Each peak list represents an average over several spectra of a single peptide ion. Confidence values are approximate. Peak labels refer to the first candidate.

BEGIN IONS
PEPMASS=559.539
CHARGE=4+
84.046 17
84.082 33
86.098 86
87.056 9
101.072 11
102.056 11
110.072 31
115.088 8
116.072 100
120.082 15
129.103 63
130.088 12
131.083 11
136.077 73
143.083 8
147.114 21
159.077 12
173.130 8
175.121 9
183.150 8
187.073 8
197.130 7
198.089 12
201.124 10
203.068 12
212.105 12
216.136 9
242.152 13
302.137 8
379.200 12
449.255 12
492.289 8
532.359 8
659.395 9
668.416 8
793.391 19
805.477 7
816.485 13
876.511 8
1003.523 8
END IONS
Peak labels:
86.098  imm L/I
136.077  imm Y
129.103  y1-H2O
84.082  imm K-NH3
147.114  y1
84.046  imm Q-NH3
130.088  y1-NH3
379.200  y3-H2O
101.072  imm Q
87.056  imm N
216.136  y2-H2O
492.289  y4-H2O
Candidate: AYKAPSLYQTN[Deamidated]PNYILYSK - very low, 30%; else AYKAPSLYQTNPN[Deamidated]YILYSK - very low, 25%

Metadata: Species: Escherichia coli. These are HCD spectra.